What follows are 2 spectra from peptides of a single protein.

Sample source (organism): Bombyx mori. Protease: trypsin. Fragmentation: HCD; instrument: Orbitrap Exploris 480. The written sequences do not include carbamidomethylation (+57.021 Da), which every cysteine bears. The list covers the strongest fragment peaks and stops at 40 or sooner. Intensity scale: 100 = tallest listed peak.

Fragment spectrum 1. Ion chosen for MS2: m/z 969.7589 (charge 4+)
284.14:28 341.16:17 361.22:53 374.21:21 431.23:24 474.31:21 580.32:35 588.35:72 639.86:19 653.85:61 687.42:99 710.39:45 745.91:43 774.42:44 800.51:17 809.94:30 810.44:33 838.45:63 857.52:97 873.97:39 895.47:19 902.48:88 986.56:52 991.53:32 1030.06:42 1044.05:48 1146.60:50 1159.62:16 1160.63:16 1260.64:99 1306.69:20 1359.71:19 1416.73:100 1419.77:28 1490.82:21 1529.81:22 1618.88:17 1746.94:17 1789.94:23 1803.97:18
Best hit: LLEHLNRDPAFLAGAGAGPWPYLGVNCEGIVNLSVR 99%
Fragment ions:
y13+	1416.73
y6+	687.42
y11+	1260.64
y8+	857.52
b18++	902.48
y5+	588.35
b16++	838.45
b11++	653.85
y3+	361.22
y9+	986.56
y10+	1146.60
b20++	1044.05
b12++	710.39
b14++	774.42
b13++	745.91
b17++	873.97
b10++	580.32
b15++ isotope	810.44
b8+	991.53
b15++	809.94
internal PW	284.14
b12+	1419.77
internal PYLG	431.23
y16+	1789.94
y14+	1529.81
internal PYL	374.21
y4+	474.31
b13+	1490.82
b11+	1306.69
y12+	1359.71
y16++	895.47
b18+	1803.97
internal GPW	341.16
y7+	800.51
b17+	1746.94
b15+	1618.88
b10+ isotope	1160.63
b10+	1159.62

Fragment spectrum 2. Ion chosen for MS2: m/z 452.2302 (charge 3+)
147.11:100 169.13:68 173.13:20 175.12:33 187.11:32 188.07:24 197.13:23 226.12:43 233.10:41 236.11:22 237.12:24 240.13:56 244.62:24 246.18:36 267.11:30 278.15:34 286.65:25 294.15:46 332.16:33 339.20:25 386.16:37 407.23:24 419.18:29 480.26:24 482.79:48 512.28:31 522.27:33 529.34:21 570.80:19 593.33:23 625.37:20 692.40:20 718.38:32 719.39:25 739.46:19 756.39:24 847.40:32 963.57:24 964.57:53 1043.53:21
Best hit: VDPPVETHTFGR 99%
Fragment ions:
b3-H2O+	294.15
y9++	522.27
y1+	175.12
y6+	718.38
y7+	847.40
a2+	187.11
y4+	480.26
y9+	1043.53
y10++	570.80

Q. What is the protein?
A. DUF1907 domain-containing protein (101745847, A0A8R2QUA0).

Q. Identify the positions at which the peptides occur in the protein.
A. LLEHLNRDPAFLAGAGAGPWPYLGVNCEGIVNLSVR (117-152), VDPPVETHTFGR (341-352).

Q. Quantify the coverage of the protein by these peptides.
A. Coverage = 48/353 residues = 14%.